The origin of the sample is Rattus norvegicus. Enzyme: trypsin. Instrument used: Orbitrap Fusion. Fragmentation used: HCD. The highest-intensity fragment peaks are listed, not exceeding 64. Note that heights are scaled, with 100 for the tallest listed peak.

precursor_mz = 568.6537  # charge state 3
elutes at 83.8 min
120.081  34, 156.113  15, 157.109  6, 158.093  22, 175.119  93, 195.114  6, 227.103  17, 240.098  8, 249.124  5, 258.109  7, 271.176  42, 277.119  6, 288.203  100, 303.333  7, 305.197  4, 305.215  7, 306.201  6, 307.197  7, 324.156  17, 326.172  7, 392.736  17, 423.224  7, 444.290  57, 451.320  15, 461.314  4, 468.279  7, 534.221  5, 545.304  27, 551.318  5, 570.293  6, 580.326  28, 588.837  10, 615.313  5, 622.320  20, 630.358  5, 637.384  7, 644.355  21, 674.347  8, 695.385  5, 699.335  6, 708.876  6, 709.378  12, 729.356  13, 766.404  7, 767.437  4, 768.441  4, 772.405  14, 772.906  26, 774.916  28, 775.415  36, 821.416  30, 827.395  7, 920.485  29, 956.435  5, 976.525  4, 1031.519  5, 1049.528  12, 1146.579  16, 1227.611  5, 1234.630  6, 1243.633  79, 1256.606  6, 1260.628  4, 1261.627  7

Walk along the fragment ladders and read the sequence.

With m/z 568.6537 and charge 3+, the precursor has a neutral mass of 1702.939 Da.

y series | from C-terminus | start H2O + H+ (19.018):
y1 175.119: +156.101 = R
y2 288.203: +113.084 = L/I
y4 545.304: +257.101 = possibly A + W, or C(+57.02) + P, or E + Q
y5 674.347: +129.043 = E
y6 821.416: +147.069 = F
y7 920.485: +99.069 = V
y8 1049.528: +129.043 = E
y9 1146.579: +97.051 = P
y10 1243.633: +97.054 = P
Going from the last y ion to the whole peptide (MH+): 460.31 = R with the terminal +304.21

These singly charged ions give only part of the sequence: [+304.2071]-RPPEVFE(257.101 Da)LR. L = Leu or Ile.

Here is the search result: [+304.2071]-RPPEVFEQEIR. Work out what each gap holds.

QE weighs 257.101, for the gap of 257.101.
Peptide mass: 1702.933 Da (calculated).

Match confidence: 0.99
Marked peaks:
y1: 175.119
y2: 288.203
y4: 545.304
y5: 674.347
y6: 821.416
y7: 920.485
y8: 1049.528
y9: 1146.579
y10: 1243.633
y10++: 622.320
b1: 461.314
b4++: 392.736
b7++: 580.326
b8++: 644.355
b9++: 708.876
y1-H2O: 157.109
y1-NH3: 158.093
y2-NH3: 271.176
y8-H2O: 1031.519
b4-NH3: 767.437
internal PP: 195.114
internal PE: 227.103
internal EQ-H2O: 240.098
internal FE-CO: 249.124
internal EQ: 258.109
internal FE: 277.119
internal PPE: 324.156
internal PEV: 326.172
internal PPEV: 423.224
internal FEQE: 534.221
internal PPEVF: 570.293
internal PPEVFE: 699.335
imm. F: 120.081
tag ion: 305.215